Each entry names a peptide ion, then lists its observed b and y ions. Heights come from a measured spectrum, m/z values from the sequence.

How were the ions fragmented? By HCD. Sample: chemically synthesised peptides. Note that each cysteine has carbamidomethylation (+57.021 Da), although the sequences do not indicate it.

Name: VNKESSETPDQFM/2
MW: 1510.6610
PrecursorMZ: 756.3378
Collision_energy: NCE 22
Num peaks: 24
150.058 95 y1
214.119 95 b2
297.127 547 y2
342.214 48 b3
425.185 95 y3
471.256 95 b4
544.249 24 b10^2+
558.288 143 b5
608.278 285 b11^2+
637.265 999 y5
645.320 71 b6
681.812 571 b12^2+
706.804 48 y12^2+
738.313 547 y6
774.363 380 b7
867.355 24 y7
875.411 619 b8
954.387 71 y8
1041.419 48 y9
1087.490 95 b10
1170.462 24 y10
1215.549 285 b11
1298.557 71 y11
1362.617 24 b12

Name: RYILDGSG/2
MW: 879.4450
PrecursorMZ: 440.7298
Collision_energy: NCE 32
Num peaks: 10
163.071 340 y2
220.093 50 y3
273.674 30 b4^2+
320.172 120 b2
331.187 40 b5^2+
433.256 829 b3
546.340 599 b4
661.367 829 b5
718.388 999 b6
805.420 50 b7

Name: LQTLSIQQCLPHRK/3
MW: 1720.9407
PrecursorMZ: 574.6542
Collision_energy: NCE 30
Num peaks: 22
147.113 145 y1
242.150 403 b2
269.166 48 y4^2+
303.214 64 y2
343.198 64 b3
440.273 32 y3
469.753 32 y7^2+
533.782 81 y8^2+
537.326 483 y4
543.314 32 b5
590.324 129 y9^2+
633.840 419 y10^2+
650.410 81 y5
690.382 226 y11^2+
740.906 999 y12^2+
788.425 48 b13^2+
804.936 97 y13^2+
810.440 113 y6
938.499 145 y7
1066.557 97 y8
1179.641 32 y9
1266.674 48 y10

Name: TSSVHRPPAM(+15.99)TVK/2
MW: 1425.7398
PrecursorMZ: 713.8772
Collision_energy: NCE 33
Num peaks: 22
147.113 320 y1
189.087 100 b2
246.181 140 y2
276.119 90 b3
347.229 130 y3
512.246 190 b5
526.787 210 y9^2+
540.766 220 b10^2+
576.321 150 y10^2+
591.290 430 b11^2+
619.837 210 y11^2+
640.824 400 b12^2+
662.354 80 y6
663.353 80 y12^2+
668.347 999 b6
759.407 450 y7
915.508 200 y8
933.490 140 b9
1052.567 190 y9
1080.526 90 b10
1238.667 70 y11
1280.642 80 b12

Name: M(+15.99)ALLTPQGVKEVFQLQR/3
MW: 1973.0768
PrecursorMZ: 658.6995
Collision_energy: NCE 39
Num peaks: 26
175.119 450 y1
219.080 929 b2
303.178 150 y2
332.164 829 b3
416.262 200 y3
445.248 20 b4
524.301 100 y8^2+
544.320 230 y4
546.296 30 b5
602.346 100 y10^2+
666.375 100 y11^2+
691.389 679 y5
714.902 999 y12^2+
765.425 260 y13^2+
771.407 30 b7
790.457 649 y6
821.967 50 y14^2+
878.509 30 y15^2+
919.500 979 y7
927.497 50 b9
1047.595 879 y8
1146.663 170 y9
1203.684 659 y10
1331.743 160 y11
1428.796 360 y12
1529.844 20 y13

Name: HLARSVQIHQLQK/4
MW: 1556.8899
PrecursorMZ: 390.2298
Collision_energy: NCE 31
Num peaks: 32
147.113 310 y1
239.648 60 b4^2+
251.150 280 b2
275.171 80 y2
283.164 30 b5^2+
322.187 20 b3
327.190 60 y5^2+
332.698 90 b6^2+
348.202 130 b9^3+
383.732 40 y6^2+
388.255 100 y3
390.888 669 b10^3+
396.727 999 b7^2+
428.583 100 b11^3+
436.590 60 y11^3+
447.761 20 y7^2+
453.269 450 b8^2+
471.269 130 b12^3+
474.284 110 y12^3+
497.296 20 y8^2+
516.314 110 y4
521.799 649 b9^2+
540.812 10 y9^2+
565.320 20 b5
585.828 360 b10^2+
642.370 50 b11^2+
653.373 80 y5
654.381 30 y11^2+
664.389 70 b6
792.448 300 b7
905.532 360 b8
1042.590 20 b9

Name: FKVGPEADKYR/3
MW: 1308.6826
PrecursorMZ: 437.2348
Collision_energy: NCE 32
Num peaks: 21
175.119 120 y1
233.642 30 y3^2+
276.171 110 b2
291.156 30 y4^2+
326.674 60 y5^2+
338.182 120 y2
375.239 60 b3
391.196 40 y6^2+
432.261 20 b4
439.722 679 y7^2+
466.277 250 y3
468.233 999 y8^2+
517.767 340 y9^2+
581.304 210 y4
581.814 140 y10^2+
652.341 320 y5
658.356 20 b6
781.384 190 y6
878.437 80 y7
935.458 160 y8
1034.526 30 y9

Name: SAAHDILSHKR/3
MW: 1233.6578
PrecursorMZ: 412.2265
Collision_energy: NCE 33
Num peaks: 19
159.076 444 b2
175.119 977 y1
220.640 266 y3^2+
230.114 44 b3
264.156 155 y4^2+
303.214 400 y2
320.698 89 y5^2+
367.172 89 b4
434.754 799 y7^2+
440.273 444 y3
482.199 444 b5
503.283 555 y8^2+
527.305 999 y4
538.802 244 y9^2+
574.320 67 y10^2+
595.283 266 b6
640.389 555 y5
753.473 400 y6
868.500 688 y7

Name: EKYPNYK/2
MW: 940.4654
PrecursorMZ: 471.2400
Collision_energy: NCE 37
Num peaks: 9
147.113 370 y1
258.145 120 b2
310.176 729 y2
406.719 50 y6^2+
421.208 180 b3
424.219 320 y3
521.272 999 y4
684.335 410 y5
812.430 60 y6

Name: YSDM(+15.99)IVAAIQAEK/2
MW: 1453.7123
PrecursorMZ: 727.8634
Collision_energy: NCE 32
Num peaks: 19
147.113 120 y1
251.103 90 b2
276.155 80 y2
347.193 230 y3
366.130 350 b3
475.251 260 y4
513.165 340 b4
588.335 210 y5
626.249 100 b5
659.372 340 y6
725.317 30 b6
730.409 869 y7
796.355 20 b7
829.478 999 y8
867.392 40 b8
942.562 360 y9
1089.597 50 y10
1204.624 60 y11
1291.656 40 y12

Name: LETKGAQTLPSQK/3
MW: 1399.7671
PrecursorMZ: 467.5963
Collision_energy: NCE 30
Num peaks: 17
147.113 160 y1
230.132 80 y4^2+
243.134 130 b2
275.171 50 y2
362.203 110 y3
364.701 20 b7^2+
415.224 40 b8^2+
459.256 999 y4
529.298 120 b5
572.340 70 y5
579.828 230 y11^2+
644.349 110 y12^2+
673.388 90 y6
728.394 50 b7
801.446 30 y7
829.441 140 b8
929.505 140 y9

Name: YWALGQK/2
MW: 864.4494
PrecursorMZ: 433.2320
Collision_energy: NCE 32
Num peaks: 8
147.113 140 y1
275.171 80 y2
332.193 440 y3
350.150 200 b2
421.187 40 b3
445.277 300 y4
516.314 999 y5
702.393 330 y6

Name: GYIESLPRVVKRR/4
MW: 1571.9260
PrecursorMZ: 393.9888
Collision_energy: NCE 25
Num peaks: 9
175.119 150 y1
221.092 130 b2
370.912 170 y9^3+
413.926 599 y10^3+
451.621 999 y11^3+
455.806 70 y7^2+
505.975 20 y12^3+
555.865 370 y9^2+
620.386 250 y10^2+